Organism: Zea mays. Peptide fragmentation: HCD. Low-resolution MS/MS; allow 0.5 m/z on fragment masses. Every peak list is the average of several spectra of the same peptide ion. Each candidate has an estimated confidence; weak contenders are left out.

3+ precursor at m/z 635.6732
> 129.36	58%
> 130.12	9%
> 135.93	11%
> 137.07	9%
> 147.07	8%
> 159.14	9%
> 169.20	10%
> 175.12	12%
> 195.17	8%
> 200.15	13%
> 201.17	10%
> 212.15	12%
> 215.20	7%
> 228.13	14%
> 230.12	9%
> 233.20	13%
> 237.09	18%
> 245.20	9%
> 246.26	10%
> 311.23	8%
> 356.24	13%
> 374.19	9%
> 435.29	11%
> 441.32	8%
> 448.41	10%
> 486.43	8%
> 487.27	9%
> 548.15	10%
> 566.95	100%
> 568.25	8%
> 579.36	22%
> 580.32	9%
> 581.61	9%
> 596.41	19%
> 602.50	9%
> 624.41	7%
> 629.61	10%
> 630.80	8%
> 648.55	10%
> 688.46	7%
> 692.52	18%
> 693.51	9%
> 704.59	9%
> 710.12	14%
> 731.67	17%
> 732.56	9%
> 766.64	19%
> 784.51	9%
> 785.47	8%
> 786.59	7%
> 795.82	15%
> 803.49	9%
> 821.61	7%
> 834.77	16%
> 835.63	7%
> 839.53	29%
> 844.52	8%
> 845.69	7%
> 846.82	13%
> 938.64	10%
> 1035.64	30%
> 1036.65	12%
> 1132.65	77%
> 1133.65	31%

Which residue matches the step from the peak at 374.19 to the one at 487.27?
Gap: 113.08 | Match: leucine or isoleucine (L/I) | Residue mass: 113.08

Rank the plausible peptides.
  SGTQISAKPPVFLMSWR	near certain

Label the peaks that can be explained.
| m/z | ion |
|---|---|
| 159.14 | immonium W |
| 175.12 | y1 |
| 228.13 | b3-H2O |
| 246.26 | b3 |
| 356.24 | b4-H2O |
| 374.19 | b4 |
| 448.41 | y3 |
| 487.27 | b5 |
| 566.95 | y9(2+) |
| 579.36 | y4 |
| 580.32 | y4 iso1 |
| 692.52 | y5 |
| 693.51 | y5 iso1 |
| 710.12 | y12(2+) |
| 766.64 | y13(2+) |
| 839.53 | y6 |
| 938.64 | y7 |
| 1035.64 | y8 |
| 1036.65 | y8 iso1 |
| 1132.65 | y9 |
| 1133.65 | y9 iso1 |

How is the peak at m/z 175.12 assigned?
m/z 175.12 = y1; the last residue (R), charge 1+.

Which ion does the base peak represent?
The ion y9(2+) accounts for m/z 566.95: the last 9 residues (PPVFLMSWR), charge 2+.